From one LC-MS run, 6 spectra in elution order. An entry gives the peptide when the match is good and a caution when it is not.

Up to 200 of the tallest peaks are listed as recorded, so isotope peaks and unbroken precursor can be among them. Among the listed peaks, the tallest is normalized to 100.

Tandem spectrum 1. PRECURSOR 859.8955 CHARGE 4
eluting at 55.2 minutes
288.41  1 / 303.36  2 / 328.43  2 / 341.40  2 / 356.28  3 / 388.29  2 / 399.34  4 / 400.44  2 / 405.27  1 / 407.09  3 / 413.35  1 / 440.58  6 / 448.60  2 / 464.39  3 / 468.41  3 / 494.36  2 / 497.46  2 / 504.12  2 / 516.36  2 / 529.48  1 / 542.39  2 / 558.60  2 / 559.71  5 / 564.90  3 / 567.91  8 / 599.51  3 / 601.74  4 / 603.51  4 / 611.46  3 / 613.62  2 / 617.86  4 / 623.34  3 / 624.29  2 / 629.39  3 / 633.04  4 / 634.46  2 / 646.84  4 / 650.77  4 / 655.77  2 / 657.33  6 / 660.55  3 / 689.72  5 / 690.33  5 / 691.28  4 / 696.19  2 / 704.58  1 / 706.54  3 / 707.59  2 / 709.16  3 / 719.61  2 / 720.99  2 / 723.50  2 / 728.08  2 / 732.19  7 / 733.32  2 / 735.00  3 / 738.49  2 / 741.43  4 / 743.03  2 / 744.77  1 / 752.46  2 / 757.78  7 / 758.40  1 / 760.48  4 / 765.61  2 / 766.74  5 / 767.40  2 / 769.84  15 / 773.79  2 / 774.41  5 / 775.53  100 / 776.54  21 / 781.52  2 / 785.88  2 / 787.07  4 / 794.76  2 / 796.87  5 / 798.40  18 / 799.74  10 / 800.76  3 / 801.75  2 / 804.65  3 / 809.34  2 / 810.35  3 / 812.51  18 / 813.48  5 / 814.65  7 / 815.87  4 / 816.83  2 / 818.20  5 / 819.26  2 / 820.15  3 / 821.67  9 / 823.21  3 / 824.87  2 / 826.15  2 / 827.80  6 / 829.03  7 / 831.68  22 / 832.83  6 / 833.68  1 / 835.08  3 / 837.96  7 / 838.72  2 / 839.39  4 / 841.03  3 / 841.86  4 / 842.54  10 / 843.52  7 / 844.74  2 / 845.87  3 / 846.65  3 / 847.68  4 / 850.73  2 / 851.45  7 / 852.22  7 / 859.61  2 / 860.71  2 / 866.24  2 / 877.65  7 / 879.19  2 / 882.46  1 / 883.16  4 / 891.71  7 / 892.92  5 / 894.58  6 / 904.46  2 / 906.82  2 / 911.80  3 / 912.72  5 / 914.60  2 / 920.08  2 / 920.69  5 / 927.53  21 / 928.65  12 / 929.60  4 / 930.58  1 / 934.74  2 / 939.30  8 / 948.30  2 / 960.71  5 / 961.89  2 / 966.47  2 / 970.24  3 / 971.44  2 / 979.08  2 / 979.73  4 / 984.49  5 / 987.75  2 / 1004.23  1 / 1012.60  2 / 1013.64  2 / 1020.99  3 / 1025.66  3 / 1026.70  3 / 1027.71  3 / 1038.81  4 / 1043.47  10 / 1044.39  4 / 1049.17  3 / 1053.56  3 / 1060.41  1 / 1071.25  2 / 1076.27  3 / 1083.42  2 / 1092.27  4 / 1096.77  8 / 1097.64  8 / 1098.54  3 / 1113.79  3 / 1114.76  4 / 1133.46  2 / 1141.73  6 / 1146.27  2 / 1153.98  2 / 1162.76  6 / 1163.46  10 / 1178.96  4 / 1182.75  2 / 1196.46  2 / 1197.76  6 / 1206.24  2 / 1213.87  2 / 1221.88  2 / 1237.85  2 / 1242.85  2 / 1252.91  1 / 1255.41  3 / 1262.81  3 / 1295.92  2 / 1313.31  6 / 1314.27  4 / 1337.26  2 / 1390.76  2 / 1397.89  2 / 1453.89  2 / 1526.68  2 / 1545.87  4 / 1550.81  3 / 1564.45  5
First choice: QLSQATAAATNHTTDNGVGPEEESVDPNQYYK via the M+1 peak
Posterior probability: 75%
Other possibilities: QLSQATAAATNHTTDN[Deamidated]GVGPEEESVDPNQYYK, 5%; something unlisted, 20%
Measured neutral mass: 3435.553 Da (M+1 peak)
Fragment annotation, assuming the first:
927.53  y7
812.51  y6
928.65  y7 iso1
842.54  b9
799.74  y13 2+
1097.64  b22 2+
843.52  b9 iso1
629.39  b6
1026.70  y8

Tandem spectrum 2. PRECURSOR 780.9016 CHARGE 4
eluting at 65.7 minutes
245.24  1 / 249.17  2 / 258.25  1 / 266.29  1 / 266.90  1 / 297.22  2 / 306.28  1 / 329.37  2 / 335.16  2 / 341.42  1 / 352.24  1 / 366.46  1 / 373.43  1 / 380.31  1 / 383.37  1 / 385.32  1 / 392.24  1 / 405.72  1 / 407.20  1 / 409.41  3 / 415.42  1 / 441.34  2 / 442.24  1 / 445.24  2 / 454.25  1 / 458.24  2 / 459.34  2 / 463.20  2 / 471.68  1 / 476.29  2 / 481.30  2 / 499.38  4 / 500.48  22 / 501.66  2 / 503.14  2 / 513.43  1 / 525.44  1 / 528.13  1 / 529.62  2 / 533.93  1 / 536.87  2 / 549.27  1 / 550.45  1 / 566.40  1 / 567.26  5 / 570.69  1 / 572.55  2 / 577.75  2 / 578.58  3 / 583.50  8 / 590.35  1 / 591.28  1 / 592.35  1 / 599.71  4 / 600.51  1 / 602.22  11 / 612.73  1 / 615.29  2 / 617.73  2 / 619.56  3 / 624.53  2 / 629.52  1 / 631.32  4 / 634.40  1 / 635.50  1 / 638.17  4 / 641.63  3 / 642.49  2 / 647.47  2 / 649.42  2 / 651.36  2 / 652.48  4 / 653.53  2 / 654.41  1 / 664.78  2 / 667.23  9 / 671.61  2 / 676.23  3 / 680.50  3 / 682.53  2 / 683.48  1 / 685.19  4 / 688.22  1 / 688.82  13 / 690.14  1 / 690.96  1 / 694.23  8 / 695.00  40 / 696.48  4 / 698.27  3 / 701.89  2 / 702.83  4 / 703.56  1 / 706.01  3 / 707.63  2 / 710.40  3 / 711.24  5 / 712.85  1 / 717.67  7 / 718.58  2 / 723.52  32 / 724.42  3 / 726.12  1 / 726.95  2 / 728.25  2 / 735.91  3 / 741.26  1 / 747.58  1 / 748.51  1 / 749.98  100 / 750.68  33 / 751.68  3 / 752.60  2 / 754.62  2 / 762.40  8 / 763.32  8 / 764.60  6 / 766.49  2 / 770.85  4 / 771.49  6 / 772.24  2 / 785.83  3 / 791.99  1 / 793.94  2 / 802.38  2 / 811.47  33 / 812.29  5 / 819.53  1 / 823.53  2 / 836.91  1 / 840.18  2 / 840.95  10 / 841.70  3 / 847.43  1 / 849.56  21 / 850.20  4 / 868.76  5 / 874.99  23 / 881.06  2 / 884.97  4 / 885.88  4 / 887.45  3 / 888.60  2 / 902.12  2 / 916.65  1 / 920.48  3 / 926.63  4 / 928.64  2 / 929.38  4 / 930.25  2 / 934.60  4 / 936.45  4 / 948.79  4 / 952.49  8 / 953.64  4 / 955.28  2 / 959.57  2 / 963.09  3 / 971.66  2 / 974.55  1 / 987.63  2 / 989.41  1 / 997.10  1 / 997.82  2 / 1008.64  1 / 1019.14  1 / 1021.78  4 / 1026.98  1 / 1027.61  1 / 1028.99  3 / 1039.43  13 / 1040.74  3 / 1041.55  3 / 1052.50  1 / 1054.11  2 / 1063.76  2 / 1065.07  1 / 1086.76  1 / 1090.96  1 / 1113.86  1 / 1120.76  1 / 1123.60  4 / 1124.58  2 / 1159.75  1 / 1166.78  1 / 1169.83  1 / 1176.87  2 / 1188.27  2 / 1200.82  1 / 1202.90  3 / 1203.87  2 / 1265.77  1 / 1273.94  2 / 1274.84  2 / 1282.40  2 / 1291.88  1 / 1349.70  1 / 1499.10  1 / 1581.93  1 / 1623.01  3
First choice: VASGPSPGEGISPQSAQAPQAPGDNHVVPVLR via the M+1 peak
Posterior probability: 85%
Other possibilities: something unlisted, 15%
Chemical formula: C134H215N41O45
Monoisotopic mass: 3118.5796 Da
Measured neutral mass: 3119.577 Da (M+1 peak)
Order not shown by the fragments: V1-S6, P7-I11, P13-Q14, Q17-A18, P19-A21, P22-H26, V28-R32
Fragment annotation:
749.98  y14 2+
811.47  b18 2+
723.52  y21 3+
849.56  y16 2+
688.82  y20-H2O 3+ or y20-NH3 3+
1039.43  b12
602.22  y11 2+
952.49  b11
583.50  y5
499.38  b6
953.64  b11 iso1
884.97  y17 2+
682.53  y6
928.64  y18 2+

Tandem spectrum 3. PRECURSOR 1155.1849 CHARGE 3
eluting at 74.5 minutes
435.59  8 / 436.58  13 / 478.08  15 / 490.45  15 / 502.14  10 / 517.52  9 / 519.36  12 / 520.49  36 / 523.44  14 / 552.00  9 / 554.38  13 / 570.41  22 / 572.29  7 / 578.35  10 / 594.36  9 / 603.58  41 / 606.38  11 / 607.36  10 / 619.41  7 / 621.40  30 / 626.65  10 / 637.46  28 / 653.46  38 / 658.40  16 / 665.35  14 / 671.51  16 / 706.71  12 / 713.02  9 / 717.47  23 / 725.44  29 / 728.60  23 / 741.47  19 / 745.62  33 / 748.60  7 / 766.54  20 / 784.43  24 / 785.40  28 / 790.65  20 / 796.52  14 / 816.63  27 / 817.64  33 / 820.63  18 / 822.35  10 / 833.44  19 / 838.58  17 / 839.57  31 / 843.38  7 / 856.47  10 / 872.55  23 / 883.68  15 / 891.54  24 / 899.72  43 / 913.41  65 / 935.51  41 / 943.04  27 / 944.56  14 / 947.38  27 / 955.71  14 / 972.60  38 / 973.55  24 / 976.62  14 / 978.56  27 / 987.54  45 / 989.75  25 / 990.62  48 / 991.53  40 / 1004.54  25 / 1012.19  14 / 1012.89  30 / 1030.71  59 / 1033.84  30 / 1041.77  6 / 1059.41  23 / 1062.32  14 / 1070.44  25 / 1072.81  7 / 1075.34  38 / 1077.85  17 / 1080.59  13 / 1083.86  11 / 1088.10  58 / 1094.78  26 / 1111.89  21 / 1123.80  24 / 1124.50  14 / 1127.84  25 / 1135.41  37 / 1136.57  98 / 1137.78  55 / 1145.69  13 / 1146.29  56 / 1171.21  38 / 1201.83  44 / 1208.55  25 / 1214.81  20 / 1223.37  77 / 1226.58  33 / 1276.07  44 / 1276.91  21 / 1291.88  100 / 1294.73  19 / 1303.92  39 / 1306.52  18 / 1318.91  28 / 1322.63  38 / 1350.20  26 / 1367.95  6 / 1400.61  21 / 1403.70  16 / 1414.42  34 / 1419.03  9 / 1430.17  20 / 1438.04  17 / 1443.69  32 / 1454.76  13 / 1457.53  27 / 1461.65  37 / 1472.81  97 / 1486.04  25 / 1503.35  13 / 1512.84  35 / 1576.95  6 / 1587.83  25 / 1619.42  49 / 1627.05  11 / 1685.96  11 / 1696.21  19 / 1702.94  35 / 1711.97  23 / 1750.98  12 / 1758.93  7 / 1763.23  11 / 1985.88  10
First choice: AHIAN[+0.9840]PSGASTECFVTDNADGTYQVEYTPFEK
Posterior probability: 50%
Other possibilities: AHIANPSGASTECFVTDN[+0.9840]ADGTYQVEYTPFEK, 20%; something unlisted, 30%
These differ only in where the modification sits.
Measured neutral mass: 3462.533 Da
Fragment annotation, assuming the first:
1472.81  b28 2+
913.41  y7
1030.71  b21 2+
990.62  b11-H2O
1276.07  b25 2+
1303.92  y10
1322.63  y23 2+
1461.65  y12
520.49  y4
1702.94  b17
1226.58  b24 2+
621.40  y5
989.75  y17 2+
1587.83  b16
784.43  y6
766.54  y6-H2O
1430.17  y26 2+
820.63  b9
944.56  b19 2+
1576.95  y13

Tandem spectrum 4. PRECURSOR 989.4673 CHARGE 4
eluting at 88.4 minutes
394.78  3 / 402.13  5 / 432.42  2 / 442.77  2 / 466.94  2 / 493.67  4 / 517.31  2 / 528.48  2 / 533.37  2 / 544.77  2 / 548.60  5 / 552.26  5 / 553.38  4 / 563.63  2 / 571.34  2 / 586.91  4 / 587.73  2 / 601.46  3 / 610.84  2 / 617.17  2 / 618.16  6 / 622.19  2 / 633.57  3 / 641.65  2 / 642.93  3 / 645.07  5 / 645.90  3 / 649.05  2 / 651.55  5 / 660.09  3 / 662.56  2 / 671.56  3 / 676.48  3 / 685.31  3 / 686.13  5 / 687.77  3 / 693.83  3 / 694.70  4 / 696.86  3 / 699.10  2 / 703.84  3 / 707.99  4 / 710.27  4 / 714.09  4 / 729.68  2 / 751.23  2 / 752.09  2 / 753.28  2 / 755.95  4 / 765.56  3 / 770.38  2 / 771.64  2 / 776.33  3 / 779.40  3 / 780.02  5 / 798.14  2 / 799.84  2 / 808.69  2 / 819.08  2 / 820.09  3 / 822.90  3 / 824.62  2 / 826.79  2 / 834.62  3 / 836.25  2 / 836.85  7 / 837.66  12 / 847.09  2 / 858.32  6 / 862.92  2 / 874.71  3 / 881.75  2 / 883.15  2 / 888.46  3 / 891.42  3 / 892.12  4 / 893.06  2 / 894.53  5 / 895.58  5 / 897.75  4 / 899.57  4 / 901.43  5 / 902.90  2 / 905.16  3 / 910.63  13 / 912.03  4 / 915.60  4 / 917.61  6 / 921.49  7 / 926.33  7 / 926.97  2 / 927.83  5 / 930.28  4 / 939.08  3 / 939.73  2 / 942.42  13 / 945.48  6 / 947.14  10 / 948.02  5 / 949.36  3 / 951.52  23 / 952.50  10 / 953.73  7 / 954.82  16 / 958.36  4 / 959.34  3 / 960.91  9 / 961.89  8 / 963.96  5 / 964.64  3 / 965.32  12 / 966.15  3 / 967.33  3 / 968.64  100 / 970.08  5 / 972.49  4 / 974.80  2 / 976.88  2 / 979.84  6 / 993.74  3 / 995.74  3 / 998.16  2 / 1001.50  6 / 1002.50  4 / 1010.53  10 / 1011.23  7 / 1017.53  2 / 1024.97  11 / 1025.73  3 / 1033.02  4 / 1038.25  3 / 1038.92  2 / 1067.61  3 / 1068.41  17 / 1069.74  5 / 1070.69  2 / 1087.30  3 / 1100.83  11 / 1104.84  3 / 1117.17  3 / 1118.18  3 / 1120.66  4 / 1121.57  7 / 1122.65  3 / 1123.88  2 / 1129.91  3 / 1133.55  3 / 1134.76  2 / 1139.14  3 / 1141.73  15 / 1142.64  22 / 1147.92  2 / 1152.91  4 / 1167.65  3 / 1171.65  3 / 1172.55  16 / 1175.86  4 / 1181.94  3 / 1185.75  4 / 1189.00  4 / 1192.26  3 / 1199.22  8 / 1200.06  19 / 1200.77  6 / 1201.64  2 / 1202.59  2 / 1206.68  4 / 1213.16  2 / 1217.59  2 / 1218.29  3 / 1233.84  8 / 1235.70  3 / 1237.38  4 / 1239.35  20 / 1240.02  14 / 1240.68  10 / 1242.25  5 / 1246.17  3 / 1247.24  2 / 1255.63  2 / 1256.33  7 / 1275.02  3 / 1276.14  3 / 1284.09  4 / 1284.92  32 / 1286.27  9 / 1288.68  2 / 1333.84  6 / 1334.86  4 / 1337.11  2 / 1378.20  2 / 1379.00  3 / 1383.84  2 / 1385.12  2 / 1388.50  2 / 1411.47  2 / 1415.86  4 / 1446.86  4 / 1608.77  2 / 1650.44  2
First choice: unassigned
Measured neutral mass: 3953.840 Da

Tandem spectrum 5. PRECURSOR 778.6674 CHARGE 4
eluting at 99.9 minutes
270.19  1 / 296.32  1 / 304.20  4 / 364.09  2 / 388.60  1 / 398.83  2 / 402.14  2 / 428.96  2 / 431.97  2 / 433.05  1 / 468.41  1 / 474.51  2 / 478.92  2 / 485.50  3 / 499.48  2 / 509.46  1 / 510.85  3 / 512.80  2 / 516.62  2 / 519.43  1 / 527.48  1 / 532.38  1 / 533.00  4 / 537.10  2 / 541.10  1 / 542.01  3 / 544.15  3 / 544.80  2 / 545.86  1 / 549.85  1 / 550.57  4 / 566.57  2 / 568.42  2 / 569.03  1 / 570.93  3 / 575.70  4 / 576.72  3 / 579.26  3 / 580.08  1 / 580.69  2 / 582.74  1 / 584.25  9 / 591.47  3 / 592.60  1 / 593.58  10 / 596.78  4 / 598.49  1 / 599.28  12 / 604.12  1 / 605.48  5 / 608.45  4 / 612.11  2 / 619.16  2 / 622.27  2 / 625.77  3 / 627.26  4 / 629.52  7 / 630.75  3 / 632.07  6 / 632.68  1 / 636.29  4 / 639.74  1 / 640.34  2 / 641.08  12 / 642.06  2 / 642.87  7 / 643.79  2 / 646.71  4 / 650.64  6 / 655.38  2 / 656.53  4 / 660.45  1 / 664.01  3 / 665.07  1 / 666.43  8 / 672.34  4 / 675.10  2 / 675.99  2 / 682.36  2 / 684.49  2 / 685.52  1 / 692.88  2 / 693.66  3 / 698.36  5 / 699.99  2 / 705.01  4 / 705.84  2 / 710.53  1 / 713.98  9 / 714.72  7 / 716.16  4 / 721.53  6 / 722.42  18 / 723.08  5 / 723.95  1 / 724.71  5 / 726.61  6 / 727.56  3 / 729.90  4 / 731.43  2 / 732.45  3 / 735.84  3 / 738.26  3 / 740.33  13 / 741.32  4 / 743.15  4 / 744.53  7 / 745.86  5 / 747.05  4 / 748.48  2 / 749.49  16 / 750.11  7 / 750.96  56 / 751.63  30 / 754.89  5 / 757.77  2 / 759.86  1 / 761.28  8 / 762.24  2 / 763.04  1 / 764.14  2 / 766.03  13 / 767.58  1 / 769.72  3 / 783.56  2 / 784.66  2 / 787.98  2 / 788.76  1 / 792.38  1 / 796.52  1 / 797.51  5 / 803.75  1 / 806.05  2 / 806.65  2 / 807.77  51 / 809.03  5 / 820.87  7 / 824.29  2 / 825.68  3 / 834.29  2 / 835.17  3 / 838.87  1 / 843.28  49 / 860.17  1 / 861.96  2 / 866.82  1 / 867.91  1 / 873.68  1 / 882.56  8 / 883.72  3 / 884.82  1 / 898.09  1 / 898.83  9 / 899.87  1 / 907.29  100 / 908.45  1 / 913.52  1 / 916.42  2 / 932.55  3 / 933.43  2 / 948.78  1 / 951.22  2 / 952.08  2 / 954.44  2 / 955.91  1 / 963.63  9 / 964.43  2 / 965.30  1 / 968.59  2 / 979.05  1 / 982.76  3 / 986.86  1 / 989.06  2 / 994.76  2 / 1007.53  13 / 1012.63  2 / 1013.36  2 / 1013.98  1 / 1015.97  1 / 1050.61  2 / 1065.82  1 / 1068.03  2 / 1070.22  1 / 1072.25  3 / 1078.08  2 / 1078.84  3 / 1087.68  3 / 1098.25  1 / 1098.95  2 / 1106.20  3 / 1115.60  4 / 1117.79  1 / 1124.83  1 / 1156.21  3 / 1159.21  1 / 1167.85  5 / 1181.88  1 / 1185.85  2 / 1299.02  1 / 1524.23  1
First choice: LFNHLSAVSESIQALGWVAMAPKPGPYVK via the M+1 peak
Posterior probability: 85%
Other possibilities: something unlisted, 15%
Chemical formula: C145H224N36O38S
Monoisotopic mass: 3109.6423 Da
Measured neutral mass: 3110.640 Da (M+1 peak)
Order not shown by the fragments: L1-A7, S9-E10, W17-A19, M20-K29
Fragment annotation:
907.29  y17 2+
750.96  y14 2+
807.77  y15 2+
843.28  y16 2+
722.42  y13 2+
749.49  b14 2+
740.33  b14-H2O 2+
1007.53  y19 2+
641.08  b12-H2O 2+
593.58  b11 2+
713.98  b13 2+
584.25  b11-H2O 2+
963.63  y18 2+
898.83  y17-NH3 2+
882.56  b8
883.72  b8 iso1
1087.68  y10
783.56  b7

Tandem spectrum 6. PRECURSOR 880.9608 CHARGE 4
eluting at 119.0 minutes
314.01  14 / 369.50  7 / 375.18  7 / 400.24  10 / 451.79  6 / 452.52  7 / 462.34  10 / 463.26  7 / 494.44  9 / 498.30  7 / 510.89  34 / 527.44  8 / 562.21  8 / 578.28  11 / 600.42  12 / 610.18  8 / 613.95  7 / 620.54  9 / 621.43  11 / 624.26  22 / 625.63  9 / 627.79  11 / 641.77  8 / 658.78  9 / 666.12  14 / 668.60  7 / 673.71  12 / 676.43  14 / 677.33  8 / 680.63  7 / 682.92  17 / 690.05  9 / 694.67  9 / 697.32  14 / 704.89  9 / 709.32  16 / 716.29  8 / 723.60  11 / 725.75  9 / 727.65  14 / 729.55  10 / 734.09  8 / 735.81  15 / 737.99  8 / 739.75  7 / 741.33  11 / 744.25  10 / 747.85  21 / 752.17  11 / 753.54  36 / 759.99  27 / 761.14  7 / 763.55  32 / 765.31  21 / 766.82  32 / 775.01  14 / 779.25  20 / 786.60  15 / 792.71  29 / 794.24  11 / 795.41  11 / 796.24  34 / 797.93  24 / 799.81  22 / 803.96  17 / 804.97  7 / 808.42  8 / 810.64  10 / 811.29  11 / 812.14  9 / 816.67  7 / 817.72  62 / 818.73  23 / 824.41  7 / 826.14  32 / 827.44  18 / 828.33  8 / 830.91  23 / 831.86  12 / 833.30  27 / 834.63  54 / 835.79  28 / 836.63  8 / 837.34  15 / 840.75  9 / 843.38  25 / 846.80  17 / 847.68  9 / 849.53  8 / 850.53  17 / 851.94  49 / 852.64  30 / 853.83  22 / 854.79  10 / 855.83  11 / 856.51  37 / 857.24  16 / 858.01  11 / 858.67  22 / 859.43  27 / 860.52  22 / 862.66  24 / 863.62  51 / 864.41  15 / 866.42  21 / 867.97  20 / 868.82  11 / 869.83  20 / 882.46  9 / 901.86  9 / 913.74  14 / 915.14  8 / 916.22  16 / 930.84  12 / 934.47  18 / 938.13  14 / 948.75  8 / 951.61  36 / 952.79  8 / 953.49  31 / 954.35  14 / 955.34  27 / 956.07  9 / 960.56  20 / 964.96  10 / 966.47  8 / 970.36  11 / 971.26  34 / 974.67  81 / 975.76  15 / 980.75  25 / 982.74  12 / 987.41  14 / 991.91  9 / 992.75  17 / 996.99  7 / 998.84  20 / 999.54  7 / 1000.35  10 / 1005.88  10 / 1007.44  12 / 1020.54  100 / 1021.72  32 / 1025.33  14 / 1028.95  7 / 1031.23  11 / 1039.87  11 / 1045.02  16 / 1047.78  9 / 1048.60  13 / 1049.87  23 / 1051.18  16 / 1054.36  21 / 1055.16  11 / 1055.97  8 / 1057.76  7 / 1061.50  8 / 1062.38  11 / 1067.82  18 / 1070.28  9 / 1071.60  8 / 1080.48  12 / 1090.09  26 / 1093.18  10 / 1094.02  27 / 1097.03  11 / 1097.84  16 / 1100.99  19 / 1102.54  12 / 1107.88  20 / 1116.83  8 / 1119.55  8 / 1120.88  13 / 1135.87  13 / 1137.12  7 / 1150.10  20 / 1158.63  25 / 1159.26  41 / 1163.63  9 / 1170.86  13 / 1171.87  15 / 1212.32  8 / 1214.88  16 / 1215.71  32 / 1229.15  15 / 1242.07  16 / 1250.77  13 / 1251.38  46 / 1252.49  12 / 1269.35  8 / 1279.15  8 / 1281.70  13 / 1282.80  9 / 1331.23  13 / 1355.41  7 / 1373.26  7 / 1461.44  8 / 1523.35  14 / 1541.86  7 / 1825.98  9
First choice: unidentified
Measured neutral mass: 3519.814 Da

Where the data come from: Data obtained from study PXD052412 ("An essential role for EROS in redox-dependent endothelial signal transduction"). The sample derives from Homo sapiens. Sample conditions: strain: HUVEC; material: cells. The peptides come from proteins digested with trypsin. Instrument: LTQ Orbitrap Elite (fragmentation by CID). Fragment tolerance: 0.5 m/z.